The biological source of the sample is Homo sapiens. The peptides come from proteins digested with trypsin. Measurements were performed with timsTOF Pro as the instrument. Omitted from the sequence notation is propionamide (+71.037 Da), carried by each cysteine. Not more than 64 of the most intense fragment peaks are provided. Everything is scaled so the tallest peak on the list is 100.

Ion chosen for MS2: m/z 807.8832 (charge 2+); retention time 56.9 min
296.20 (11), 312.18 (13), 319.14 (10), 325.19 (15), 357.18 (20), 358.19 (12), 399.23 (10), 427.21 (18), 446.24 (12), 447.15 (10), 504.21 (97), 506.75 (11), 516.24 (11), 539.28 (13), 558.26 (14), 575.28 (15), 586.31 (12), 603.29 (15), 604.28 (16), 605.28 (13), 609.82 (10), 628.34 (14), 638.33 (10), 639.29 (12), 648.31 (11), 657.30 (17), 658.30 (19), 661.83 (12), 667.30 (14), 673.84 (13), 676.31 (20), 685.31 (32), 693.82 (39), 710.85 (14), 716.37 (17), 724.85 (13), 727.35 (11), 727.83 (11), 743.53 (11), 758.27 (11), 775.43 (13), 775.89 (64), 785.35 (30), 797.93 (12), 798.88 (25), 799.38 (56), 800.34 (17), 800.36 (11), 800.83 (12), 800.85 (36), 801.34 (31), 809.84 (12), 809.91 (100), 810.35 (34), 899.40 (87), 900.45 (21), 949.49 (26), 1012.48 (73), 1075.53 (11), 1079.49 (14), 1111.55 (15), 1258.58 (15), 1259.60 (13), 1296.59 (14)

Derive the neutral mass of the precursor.
A neutral mass of 1613.752 Da follows from (m/z − 1.00728) × 2.

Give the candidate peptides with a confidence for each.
{"DLQM[+15.9949]VLNQTEDHR": "99%"}

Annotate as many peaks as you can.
{"427.21": "y3", "657.30": "y5", "785.35": "y6", "899.40": "y7", "1012.48": "y8", "506.75": "y8^2", "1111.55": "y9", "1258.58": "y10", "693.82": "y11^2", "357.18": "b3", "504.21": "b4", "603.29": "b5", "716.37": "b6", "639.29": "y5-H2O", "685.31": "y11-NH3^2", "539.28": "b5-CH4SO", "575.28": "a5", "775.89": "p-CH4SO^2", "798.88": "p-H2O^2", "799.38": "p-NH3^2"}

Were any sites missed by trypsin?
No missed sites.